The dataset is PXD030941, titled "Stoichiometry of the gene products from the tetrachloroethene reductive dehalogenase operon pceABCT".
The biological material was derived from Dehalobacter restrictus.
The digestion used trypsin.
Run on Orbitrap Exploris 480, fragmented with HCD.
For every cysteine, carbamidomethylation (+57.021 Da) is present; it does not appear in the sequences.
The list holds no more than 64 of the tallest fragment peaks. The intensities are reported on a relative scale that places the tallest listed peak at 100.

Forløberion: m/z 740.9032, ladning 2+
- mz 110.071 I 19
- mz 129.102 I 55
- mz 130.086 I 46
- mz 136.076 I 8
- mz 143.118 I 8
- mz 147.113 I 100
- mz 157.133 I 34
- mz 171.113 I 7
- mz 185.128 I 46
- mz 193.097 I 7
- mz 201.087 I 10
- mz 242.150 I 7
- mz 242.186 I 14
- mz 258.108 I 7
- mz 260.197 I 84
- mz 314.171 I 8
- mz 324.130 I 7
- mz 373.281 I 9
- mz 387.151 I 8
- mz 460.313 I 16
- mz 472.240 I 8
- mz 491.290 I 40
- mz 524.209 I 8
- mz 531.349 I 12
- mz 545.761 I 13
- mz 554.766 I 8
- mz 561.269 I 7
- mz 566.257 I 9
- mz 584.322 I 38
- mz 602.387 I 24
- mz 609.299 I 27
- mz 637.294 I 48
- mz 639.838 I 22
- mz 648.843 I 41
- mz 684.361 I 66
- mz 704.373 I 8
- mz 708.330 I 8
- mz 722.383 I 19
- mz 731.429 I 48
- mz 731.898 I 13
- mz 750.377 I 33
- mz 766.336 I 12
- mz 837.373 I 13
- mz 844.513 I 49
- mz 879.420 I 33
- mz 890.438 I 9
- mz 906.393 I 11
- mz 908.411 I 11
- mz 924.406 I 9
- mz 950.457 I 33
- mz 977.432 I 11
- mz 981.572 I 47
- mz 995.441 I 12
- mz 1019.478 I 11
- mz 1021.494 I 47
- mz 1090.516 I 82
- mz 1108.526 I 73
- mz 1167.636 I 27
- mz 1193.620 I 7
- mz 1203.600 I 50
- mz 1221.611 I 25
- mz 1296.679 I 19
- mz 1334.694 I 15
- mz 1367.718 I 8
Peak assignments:
y1 +K: 147.113
y2 +L: 260.197
y3 +I: 373.281
y4 +S: 460.313
y5 +A: 531.349
y6 +A: 602.387
y7 +E: 731.429
y8 +L: 844.513
y9 +H: 981.572
y9^2: 491.290
y11 +GE: 1167.636
y11^2: 584.322
y12 +E: 1296.679
y12^2: 648.843
y13 +A: 1367.718
y13^2: 684.361
b2 +IA: 185.128
b3 +E: 314.171
b6 +GEH: 637.294
b7 +L: 750.377
b8 +E: 879.420
b9 +A: 950.457
b10 +A: 1021.494
b11 +S: 1108.526
b11^2: 554.766
b12 +I: 1221.611
b13 +L: 1334.694
y1-18: 129.102
y1-17: 130.086
y2-18: 242.186
y12-18^2: 639.838
b11-18: 1090.516
b11-18^2: 545.761
b12-18: 1203.600
a2: 157.133
a6: 609.299
a7: 722.383
a12: 1193.620
precursor-18^2: 731.898
int AE: 201.087
int AEG: 258.108
int GEH: 324.130
int AEGE: 387.151
immonium H: 110.071
Call: IAEGEHLEAASILK
Est. probability: 0.99
Calculated monoisotopic mass: 1479.7933 Da
Matched intensity: 89%
Bond coverage: 12 of 13
Protein match: NADPH-dependent glutamate synthase (gltA, A0A857DIQ5)
Protein positions: 66-79
Organism: Dehalobacter restrictus